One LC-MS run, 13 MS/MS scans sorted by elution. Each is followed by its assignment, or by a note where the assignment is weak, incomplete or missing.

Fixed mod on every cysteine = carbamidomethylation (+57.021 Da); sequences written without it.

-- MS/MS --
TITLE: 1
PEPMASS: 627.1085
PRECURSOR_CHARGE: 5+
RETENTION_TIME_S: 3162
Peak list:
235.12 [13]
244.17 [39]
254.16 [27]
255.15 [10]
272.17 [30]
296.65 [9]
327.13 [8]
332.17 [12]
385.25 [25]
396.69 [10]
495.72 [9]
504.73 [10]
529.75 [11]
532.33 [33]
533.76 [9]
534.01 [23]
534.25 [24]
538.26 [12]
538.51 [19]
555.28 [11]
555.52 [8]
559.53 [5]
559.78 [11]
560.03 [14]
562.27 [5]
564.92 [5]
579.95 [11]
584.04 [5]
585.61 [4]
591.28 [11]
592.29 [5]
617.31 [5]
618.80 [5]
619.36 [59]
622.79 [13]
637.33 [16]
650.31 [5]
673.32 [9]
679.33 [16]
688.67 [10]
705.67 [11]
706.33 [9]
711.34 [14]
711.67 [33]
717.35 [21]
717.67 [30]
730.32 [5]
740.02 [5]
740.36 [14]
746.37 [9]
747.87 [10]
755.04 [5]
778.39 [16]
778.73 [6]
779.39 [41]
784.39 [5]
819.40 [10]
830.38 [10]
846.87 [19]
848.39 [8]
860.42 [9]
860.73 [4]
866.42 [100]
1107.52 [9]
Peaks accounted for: {"272.17": "y2 +PR", "385.25": "y3 +L", "532.33": "y4 +F", "619.36": "y5 +S", "779.39": "y6 +C", "866.42": "y7 +S", "254.16": "b2 +RP", "592.29": "b5 +HSN", "296.65": "b5^2", "332.17": "b6^2 +A", "396.69": "b7^2 +E", "504.73": "b9^2 +ES", "1107.52": "b10 +V", "622.79": "b11^2 +H", "679.33": "b12^2 +L", "747.87": "b13^2 +H", "650.31": "b17^3", "717.35": "b19^3 +NS", "755.04": "b20^3 +I", "255.15": "y2-NH3", "495.72": "b9-H2O^2", "860.42": "b15-NH3^2", "235.12": "int PH", "327.13": "int NPD", "717.67": "b19^3+i"}
Candidates, best first: {"RPHSNAEESVHLHKNPDNSISCSFLPR selected as M+3": "highly likely, 90%", "RPHSNAEESVHLHKN[+0.9840]PDNSISCSFLPR selected as M+2": "less likely, 5%"}
The 1 Da shift has two readings: isotope or deamidation.
Modified residues: only the fixed ones
Chemical formula: C132H206N44O43S
Share of listed intensity explained: 54%
Protein match: Calponin-homology (CH) domain-containing protein (NEMVEDRAFT_v1g239614, A7RNL3)
Protein's organism: Nematostella vectensis

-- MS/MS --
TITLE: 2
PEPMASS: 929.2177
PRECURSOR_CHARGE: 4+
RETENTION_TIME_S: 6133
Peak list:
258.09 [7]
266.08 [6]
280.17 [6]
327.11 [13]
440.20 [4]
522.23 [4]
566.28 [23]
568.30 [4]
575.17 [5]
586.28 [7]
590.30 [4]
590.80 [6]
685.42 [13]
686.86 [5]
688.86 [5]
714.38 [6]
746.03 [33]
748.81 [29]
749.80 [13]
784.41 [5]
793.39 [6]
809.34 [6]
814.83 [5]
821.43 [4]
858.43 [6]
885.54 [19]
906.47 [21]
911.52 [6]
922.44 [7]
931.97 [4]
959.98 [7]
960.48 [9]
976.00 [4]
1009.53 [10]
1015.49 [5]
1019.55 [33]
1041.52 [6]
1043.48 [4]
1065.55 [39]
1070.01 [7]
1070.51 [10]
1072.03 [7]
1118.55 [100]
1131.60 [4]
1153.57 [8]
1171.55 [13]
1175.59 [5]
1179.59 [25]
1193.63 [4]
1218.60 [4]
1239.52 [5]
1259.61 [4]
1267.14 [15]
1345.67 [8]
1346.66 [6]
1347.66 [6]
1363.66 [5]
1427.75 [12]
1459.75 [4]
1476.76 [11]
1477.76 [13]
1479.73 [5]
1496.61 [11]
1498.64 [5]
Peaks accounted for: {"1065.55": "y10", "1193.63": "y11 +K", "1427.75": "y13 +PH", "714.38": "y13^2", "959.98": "y18^2", "1041.52": "y19^2 +Y", "1070.01": "y20^2 +G", "1118.55": "y21^2 +P", "746.03": "y21^3", "1218.60": "y23^2 +SI", "1267.14": "y24^2 +P", "793.39": "b7", "906.47": "b8 +I", "1019.55": "b9 +I", "1179.59": "b10 +C", "590.30": "b10^2", "1363.66": "b12 +PS", "1476.76": "b13 +I", "1259.61": "b11-NH3", "1345.67": "b12-H2O", "258.09": "int CP", "522.23": "int PGYGF", "590.80": "b10^2+i", "960.48": "y18^2+i", "1070.51": "y20^2+i", "1477.76": "b13+i"}
Candidates, best first: {"KGPFAYEIICPSIPGYGFSEAPHKPGFNVYAAAR selected as M+2": "highly likely, 90%"}
Modified residues: only the fixed ones
Chemical formula: C174H251N43O46S
Share of listed intensity explained: 57%
Protein match: microsomal epoxide hydrolase (NEMVEDRAFT_v1g141685, A7T1E2)
Protein's organism: Nematostella vectensis

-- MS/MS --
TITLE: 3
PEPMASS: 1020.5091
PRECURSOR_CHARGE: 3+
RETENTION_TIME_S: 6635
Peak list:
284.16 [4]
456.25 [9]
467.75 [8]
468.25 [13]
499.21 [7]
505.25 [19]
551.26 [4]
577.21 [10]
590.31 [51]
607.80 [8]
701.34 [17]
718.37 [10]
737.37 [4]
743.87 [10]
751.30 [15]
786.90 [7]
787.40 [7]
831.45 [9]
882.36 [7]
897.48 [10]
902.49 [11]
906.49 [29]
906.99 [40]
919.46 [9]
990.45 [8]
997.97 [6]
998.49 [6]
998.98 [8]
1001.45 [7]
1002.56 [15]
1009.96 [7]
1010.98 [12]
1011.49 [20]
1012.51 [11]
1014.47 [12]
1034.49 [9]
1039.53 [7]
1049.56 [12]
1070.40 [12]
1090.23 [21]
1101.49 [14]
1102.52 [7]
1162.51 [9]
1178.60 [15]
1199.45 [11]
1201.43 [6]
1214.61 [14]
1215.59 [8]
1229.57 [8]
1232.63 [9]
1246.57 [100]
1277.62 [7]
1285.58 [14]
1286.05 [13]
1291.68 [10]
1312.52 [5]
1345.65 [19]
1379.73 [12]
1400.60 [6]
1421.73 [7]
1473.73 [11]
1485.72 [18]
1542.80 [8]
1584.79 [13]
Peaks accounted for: {"505.25": "y4", "919.46": "y8", "1034.49": "y9 +D", "1246.57": "y11 +PD", "1345.65": "y12 +V", "1473.73": "y13 +K", "737.37": "y13^2", "786.90": "y14^2 +V", "456.25": "b4", "551.26": "b11^2", "1214.61": "b12 +I", "607.80": "b12^2", "1485.72": "b15 +VGD", "1584.79": "b16 +V", "906.49": "b18^2 +KV", "1012.51": "b20^2 +PD", "701.34": "y6-H2O", "897.48": "b18-H2O^2", "787.40": "y14^2+i", "906.99": "b18^2+i"}
Candidates, best first: {"ARLDGSGSVEEIVGDVKVPDDVTVDWSGR selected as M+2": "highly likely, 90%"}
Modified residues: none
Chemical formula: C130H209N37O48
Share of listed intensity explained: 43%
Protein match: EGF-like domain-containing protein (NEMVEDRAFT_v1g60176, A7RXU8)
Protein's organism: Nematostella vectensis

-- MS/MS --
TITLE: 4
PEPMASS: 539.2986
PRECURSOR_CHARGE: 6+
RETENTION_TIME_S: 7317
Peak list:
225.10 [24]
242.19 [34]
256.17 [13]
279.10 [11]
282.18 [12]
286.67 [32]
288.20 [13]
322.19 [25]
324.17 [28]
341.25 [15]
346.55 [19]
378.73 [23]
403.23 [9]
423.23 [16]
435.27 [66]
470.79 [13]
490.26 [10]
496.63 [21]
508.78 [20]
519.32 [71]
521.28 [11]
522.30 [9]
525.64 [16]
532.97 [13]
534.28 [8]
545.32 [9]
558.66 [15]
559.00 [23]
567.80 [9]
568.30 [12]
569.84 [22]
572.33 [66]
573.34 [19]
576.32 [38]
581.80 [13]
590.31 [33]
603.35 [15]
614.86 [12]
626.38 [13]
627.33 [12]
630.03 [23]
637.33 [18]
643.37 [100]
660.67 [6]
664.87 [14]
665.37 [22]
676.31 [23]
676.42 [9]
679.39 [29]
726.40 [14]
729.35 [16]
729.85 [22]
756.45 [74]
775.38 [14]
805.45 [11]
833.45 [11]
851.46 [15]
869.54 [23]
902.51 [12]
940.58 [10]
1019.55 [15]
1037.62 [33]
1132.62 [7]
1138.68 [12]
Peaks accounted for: {"288.20": "y2 +IR", "435.27": "y3 +F", "572.33": "y4 +H", "286.67": "y4^2", "643.37": "y5 +A", "322.19": "y5^2", "756.45": "y6 +I", "378.73": "y6^2", "869.54": "y7 +I", "940.58": "y8 +A", "470.79": "y8^2", "1037.62": "y9 +P", "519.32": "y9^2", "346.55": "y9^3", "1138.68": "y10 +T", "569.84": "y10^2", "626.38": "y11^2 +I", "496.63": "y13^3 +HV", "525.64": "y14^3 +S", "558.66": "y15^3 +V", "630.03": "y17^3 +DV", "242.19": "b2 +LK", "341.25": "b3 +V", "603.35": "b5 +FD", "902.51": "b8 +GNK", "508.78": "b9^2 +N", "590.31": "b10^2 +Y", "729.35": "b12^2 +YD", "581.80": "b10-NH3^2", "225.10": "int SH", "279.10": "int YD", "282.18": "int PAI", "324.17": "int VSH", "423.23": "int VVSH", "559.00": "y15^3+i", "729.85": "b12^2+i"}
Candidates, best first: {"LKVFDGNKNYYDVVSHVITPAIIAHFIR selected as M+1": "almost certain, 99%"}
Modified residues: none
Chemical formula: C152H233N39O39
Share of listed intensity explained: 72%
Protein match: Uncharacterized protein (NEMVEDRAFT_v1g247592, A7SV43)
Protein's organism: Nematostella vectensis

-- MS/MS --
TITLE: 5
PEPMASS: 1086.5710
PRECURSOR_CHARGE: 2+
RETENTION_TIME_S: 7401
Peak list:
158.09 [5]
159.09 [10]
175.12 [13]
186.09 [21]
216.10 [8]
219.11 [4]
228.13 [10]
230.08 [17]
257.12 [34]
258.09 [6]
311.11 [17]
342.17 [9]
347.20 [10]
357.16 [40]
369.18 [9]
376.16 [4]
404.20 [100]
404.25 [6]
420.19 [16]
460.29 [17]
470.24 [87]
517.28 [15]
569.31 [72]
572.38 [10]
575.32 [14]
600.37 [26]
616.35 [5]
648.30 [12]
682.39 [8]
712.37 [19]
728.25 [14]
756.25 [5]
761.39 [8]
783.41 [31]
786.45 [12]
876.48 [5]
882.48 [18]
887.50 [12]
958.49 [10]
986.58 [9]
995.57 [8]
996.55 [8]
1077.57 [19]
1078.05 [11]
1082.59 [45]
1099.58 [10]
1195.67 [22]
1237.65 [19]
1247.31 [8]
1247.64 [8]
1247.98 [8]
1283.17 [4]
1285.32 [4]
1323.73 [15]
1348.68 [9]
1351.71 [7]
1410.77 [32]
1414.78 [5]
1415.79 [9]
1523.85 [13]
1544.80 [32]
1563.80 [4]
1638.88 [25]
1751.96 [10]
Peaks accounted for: {"175.12": "y1 +R", "347.20": "y3 +AT", "460.29": "y4 +I", "575.32": "y5 +D", "712.37": "y6 +H", "783.41": "y7 +A", "882.48": "y8 +V", "995.57": "y9 +L", "1082.59": "y10 +S", "1195.67": "y11 +I", "1323.73": "y12 +Q", "1410.77": "y13 +S", "1523.85": "y14 +L", "1638.88": "y15 +D", "1751.96": "y16 +L", "876.48": "y16^2", "186.09": "b2 +NA", "257.12": "b3 +A", "420.19": "b4 +Y", "648.30": "b6 +LD", "761.39": "b7 +L", "158.09": "a2", "1077.57": "precursor-NH3^2"}
Candidates, best first: {"NAAYLDLSQISLVAHDIATR selected as M+1": "almost certain, 99%"}
Modified residues: none
Chemical formula: C95H155N27O31
Share of listed intensity explained: 38%
Protein match: Dihydrolipoamide acetyltransferase component of pyruvate dehydrogenase complex (NEMVEDRAFT_v1g190464, A7SJI4)
Protein's organism: Nematostella vectensis

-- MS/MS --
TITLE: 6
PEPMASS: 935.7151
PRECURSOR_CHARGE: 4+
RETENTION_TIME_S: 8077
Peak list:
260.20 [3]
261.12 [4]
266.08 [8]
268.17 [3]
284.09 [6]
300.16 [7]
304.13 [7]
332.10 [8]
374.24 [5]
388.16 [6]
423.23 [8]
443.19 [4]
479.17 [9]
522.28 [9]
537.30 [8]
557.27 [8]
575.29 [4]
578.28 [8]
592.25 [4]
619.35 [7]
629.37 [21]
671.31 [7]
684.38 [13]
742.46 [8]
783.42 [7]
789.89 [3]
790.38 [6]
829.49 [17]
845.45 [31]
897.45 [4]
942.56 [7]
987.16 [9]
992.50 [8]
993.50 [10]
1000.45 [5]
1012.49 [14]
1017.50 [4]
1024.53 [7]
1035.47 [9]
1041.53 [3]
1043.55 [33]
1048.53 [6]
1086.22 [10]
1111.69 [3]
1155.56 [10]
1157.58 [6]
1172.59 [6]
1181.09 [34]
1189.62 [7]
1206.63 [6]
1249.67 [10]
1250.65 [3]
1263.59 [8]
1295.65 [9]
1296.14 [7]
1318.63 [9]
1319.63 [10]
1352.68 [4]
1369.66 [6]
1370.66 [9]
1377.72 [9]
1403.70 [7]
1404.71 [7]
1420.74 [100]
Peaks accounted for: {"260.20": "y2 +IK", "374.24": "y3 +N", "537.30": "y4 +Y", "684.38": "y5 +F", "1043.55": "y8 +PYV", "522.28": "y8^2", "1206.63": "y9 +Y", "1181.09": "y19^2", "1035.47": "b10", "1263.59": "b12 +ID", "1172.59": "y19-NH3^2", "304.13": "b3-H2O", "575.29": "b6-H2O", "268.17": "int IPG", "300.16": "int AID", "443.19": "int NEQA"}
Candidates, best first: {"SFSATVNEQAIDIPGLMISHQQYYPYVFYNIK selected as M+3": "highly likely, 90%"}
Modified residues: none
Chemical formula: C174H254N40O50S
Share of listed intensity explained: 25%
Protein match: V-type proton ATPase subunit C (NEMVEDRAFT_v1g160000, A7RL79)
Protein's organism: Nematostella vectensis

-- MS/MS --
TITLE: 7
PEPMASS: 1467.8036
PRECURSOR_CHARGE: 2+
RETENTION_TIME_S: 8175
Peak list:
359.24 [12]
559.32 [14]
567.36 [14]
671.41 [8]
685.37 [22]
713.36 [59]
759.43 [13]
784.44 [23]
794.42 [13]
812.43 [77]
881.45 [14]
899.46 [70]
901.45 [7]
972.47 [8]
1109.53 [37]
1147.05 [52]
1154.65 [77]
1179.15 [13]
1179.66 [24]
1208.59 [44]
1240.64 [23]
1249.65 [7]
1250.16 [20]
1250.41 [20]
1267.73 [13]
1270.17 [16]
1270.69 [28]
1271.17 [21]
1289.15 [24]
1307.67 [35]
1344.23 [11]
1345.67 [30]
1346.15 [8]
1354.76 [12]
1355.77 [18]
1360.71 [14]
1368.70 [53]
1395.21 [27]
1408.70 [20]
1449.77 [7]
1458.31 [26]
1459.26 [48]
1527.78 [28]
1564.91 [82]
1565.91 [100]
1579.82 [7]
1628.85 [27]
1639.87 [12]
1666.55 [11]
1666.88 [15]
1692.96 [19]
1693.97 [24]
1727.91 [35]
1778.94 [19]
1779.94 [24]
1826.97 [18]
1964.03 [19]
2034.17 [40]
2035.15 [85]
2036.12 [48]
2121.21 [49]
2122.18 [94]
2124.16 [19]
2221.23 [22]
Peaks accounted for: {"359.24": "y3 +ALR", "559.32": "y5 +AE", "759.43": "y7 +TV", "1154.65": "y11", "1267.73": "y12 +L", "1354.76": "y13 +S", "1564.91": "y15 +PL", "1692.96": "y16 +Q", "1179.15": "y22^2", "713.36": "b6", "812.43": "b7 +V", "899.46": "b8 +S", "1240.64": "b11 +PML", "1368.70": "b12 +Q", "1778.94": "b16", "794.42": "b7-H2O", "881.45": "b8-H2O", "685.37": "a6", "1179.66": "y22^2+i", "1355.77": "y13+i", "1565.91": "y15+i", "1693.97": "y16+i", "1779.94": "b16+i"}
Candidates, best first: {"VFTLDHVSPMLQPLSLPQGLTVAEALR selected as M+2": "highly likely, 90%"}
Modified residues: none
Chemical formula: C133H218N34O38S
Share of listed intensity explained: 42%
Protein match: Phosphoribosylformylglycinamidine synthase (NEMVEDRAFT_v1g79992, A7RFF5)
Protein's organism: Nematostella vectensis

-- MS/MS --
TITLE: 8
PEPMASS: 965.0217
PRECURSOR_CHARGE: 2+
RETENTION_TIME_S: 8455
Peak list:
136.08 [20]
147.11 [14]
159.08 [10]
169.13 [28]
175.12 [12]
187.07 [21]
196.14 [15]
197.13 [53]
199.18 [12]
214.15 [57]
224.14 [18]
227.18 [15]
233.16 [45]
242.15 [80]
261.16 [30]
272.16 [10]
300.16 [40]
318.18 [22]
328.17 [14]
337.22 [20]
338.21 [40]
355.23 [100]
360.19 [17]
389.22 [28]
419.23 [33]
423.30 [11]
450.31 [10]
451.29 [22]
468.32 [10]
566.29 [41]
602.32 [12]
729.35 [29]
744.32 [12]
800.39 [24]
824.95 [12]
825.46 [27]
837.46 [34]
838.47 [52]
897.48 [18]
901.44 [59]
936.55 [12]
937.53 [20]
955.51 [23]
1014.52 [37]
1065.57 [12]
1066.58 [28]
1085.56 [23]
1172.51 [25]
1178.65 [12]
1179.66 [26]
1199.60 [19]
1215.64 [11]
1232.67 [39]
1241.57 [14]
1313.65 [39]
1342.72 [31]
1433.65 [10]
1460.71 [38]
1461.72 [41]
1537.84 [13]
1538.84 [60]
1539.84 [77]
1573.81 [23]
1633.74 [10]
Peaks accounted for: {"147.11": "y1 +K", "261.16": "y2 +N", "318.18": "y3 +G", "419.23": "y4 +T", "566.29": "y5 +F", "729.35": "y6 +Y", "800.39": "y7 +A", "901.44": "y8 +T", "1014.52": "y9 +I", "1085.56": "y10 +A", "1199.60": "y11 +N", "1313.65": "y12 +N", "1460.71": "y13 +F", "1573.81": "y14 +L", "242.15": "b2 +QL", "355.23": "b3 +L", "468.32": "b4 +L", "224.14": "b2-H2O", "337.22": "b3-H2O", "338.21": "b3-NH3", "450.31": "b4-H2O", "451.29": "b4-NH3", "825.46": "b7-H2O", "897.48": "b8-NH3", "214.15": "a2", "955.51": "precursor-H2O^2", "159.08": "int TG", "199.18": "int LL-CO", "227.18": "int LL", "136.08": "imm(Y)", "1461.72": "y13+i"}
Candidates, best first: {"QLLLFNNAITAYFTGNK selected as M+1": "almost certain, 99%"}
Modified residues: none
Chemical formula: C90H138N22O25
Share of listed intensity explained: 54%
Protein match: AH domain-containing protein (NEMVEDRAFT_v1g80242, A7RFY9)
Protein's organism: Nematostella vectensis

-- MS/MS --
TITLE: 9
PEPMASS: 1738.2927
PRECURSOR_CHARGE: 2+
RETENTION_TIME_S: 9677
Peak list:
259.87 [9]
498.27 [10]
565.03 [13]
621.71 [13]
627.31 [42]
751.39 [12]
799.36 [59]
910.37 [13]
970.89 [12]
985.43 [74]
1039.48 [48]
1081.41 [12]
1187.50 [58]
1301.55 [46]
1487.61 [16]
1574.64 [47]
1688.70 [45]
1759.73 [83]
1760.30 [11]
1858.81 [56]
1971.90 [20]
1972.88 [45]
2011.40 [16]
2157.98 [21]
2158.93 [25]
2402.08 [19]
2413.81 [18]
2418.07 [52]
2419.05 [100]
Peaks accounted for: {"498.27": "y4", "627.31": "y5 +E", "799.36": "y7 +GD", "985.43": "y8 +W", "1187.50": "y10 +SD", "1301.55": "y11 +N", "1487.61": "y12 +W", "1574.64": "y13 +S", "1688.70": "y14 +N", "1759.73": "y15 +A", "1858.81": "y16 +V", "1971.90": "y17 +L", "2157.98": "y18 +W", "2418.07": "y20 +PY", "1039.48": "b10-H2O", "1972.88": "y17+i"}
Candidates, best first: {"ILGWGEENGTPYWLVANSWNSDWGDEGFFK selected as M+1": "highly likely, 90%"}
Modified residues: none
Chemical formula: C163H216N38O48
Share of listed intensity explained: 73%
Protein match: Peptidase C1A papain C-terminal domain-containing protein (NEMVEDRAFT_v1g191860, A7SNX0)
Protein's organism: Nematostella vectensis

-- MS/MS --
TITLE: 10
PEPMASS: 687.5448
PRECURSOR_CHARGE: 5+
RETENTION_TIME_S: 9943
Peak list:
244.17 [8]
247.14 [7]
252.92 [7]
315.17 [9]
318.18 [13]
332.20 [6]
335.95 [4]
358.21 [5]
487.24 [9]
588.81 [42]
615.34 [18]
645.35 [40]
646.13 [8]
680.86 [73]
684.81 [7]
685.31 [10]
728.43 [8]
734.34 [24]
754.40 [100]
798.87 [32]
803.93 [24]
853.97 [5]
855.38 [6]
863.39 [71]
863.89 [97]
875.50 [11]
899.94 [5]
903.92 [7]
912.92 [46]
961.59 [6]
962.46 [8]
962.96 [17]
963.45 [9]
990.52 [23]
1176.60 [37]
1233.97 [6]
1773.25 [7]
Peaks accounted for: {"244.17": "y2 +PK", "358.21": "y3 +N", "487.24": "y4 +E", "615.34": "y5 +K", "728.43": "y6 +L", "875.50": "y7 +F", "990.52": "y8 +D", "1176.60": "y9 +W", "588.81": "y9^2", "645.35": "y10^2 +I", "680.86": "y11^2 +A", "754.40": "y12^2 +F", "803.93": "y13^2 +V", "315.17": "b3 +AKD", "684.81": "b12^2", "734.34": "b13^2 +V", "798.87": "b14^2 +E", "863.39": "b15^2 +E", "912.92": "b16^2 +V", "962.46": "b17^2 +V", "903.92": "b16-H2O^2", "247.14": "int VF", "318.18": "int VFA", "332.20": "int FAI", "685.31": "b12^2+i", "863.89": "b15^2+i", "962.96": "b17^2+i"}
Candidates, best first: {"AKDPQESEFHQAVEEVVFAIWDFLKENPK selected as M+3": "almost certain, 99%"}
Modified residues: none
Chemical formula: C158H232N38O48
Share of listed intensity explained: 92%
Protein match: Glutamate dehydrogenase (NEMVEDRAFT_v1g169502, A7SE06)
Protein's organism: Nematostella vectensis

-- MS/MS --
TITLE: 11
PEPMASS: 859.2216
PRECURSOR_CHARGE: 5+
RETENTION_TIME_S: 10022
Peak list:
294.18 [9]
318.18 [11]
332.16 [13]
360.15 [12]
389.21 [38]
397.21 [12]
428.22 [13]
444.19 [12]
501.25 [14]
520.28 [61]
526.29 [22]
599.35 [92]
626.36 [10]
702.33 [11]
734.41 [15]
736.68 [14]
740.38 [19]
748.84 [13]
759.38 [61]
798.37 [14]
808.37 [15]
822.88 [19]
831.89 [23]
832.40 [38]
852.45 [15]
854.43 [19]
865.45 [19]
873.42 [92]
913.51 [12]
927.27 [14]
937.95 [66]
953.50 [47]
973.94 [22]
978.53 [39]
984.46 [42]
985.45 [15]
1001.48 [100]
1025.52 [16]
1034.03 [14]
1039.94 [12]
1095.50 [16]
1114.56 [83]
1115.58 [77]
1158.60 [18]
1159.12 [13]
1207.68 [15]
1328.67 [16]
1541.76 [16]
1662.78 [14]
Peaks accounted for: {"389.21": "y3 +DVR", "599.35": "y5 +PI", "759.38": "y6 +C", "873.42": "y7 +N", "1001.48": "y8 +Q", "501.25": "y8^2", "1114.56": "y9 +I", "1541.76": "y13", "1034.03": "y18^2", "318.18": "b3 +FLG", "1662.78": "b14", "831.89": "b14^2", "937.95": "b16^2 +PD", "428.22": "y7-H2O^2", "984.46": "y8-NH3", "1025.52": "y18-NH3^2", "360.15": "int PDF", "397.21": "int LGPE", "526.29": "int PLSEV", "832.40": "b14^2+i"}
Candidates, best first: {"FLGPEIFFHPEFSNPDFTTPLSEVVDNVIQNCPIDVR selected as M+2": "more likely than not, 70%", "FLGPEIFFHPEFSNPDFTTPLSEVVDN[+0.9840]VIQNCPIDVR selected as M+1": "less likely, 10%", "FLGPEIFFHPEFSN[+0.9840]PDFTTPLSEVVDNVIQNCPIDVR selected as M+1": "less likely, 5%"}
The 1 Da shift has two readings: isotope or deamidation.
Protein match: Actin-related protein 3 (NEMVEDRAFT_v1g165941, A7S3B3)
Protein's organism: Nematostella vectensis

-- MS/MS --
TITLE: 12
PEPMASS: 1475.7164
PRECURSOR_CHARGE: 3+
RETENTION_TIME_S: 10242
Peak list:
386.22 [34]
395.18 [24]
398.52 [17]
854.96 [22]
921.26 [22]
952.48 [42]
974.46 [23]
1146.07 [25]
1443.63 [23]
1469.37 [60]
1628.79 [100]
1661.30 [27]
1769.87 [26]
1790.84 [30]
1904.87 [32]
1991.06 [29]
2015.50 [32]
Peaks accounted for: {"386.22": "y3 +NPR", "974.46": "y9", "1628.79": "y15", "952.48": "y17^2 +FK", "395.18": "b3 +HAW", "1469.37": "precursor-NH3^3"}
Candidates, best first: {"HAWTFNETVETAISCLSSVLSADFKPSELEVGVVSMDNPR selected as M+2": "about even, 55%"}

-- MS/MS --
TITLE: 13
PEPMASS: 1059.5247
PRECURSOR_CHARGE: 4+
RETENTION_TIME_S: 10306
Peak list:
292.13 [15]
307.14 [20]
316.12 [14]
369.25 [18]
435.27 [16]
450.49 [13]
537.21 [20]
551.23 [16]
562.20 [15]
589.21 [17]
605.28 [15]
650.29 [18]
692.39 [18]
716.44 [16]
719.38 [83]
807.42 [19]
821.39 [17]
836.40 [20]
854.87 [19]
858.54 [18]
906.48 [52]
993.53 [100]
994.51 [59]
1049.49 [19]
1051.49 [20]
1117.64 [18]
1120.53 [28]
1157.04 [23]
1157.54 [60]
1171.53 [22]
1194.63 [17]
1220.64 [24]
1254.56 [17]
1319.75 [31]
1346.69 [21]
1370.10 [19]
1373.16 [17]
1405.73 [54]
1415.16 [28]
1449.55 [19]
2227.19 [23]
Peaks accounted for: {"435.27": "y3 +FIR", "692.39": "y5 +WA", "807.42": "y6 +D", "906.48": "y7 +V", "993.53": "y8 +S", "1220.64": "y10 +NI", "1405.73": "y12 +GQ", "292.13": "b3 +GYA", "1415.16": "b26^2"}
Candidates, best first: {"GYALVEYETFKEAQSALEALNGAEMLGQNISVDWAFIR selected as M+1": "less likely, 35%", "GYALVEYETFKEAQSALEALN[+0.9840]GAEMLGQNISVDWAFIR": "less likely, 20%"}
The 1 Da shift has two readings: isotope or deamidation.

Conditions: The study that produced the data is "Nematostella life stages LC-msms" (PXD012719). The sample analysed here came from Nematostella vectensis. Eggs dejellied with cysteine; lysis in 8 M urea/ammonium bicarbonate, DTT/iodoacetamide, trypsin digestion, C18 StageTip desalting; nanoUHPLC 180-min gradient on 50 cm PepMap C18, Q Exactive Plus, data-dependent top-15 HCD. The proteins were cleaved with trypsin. Fragmented by HCD.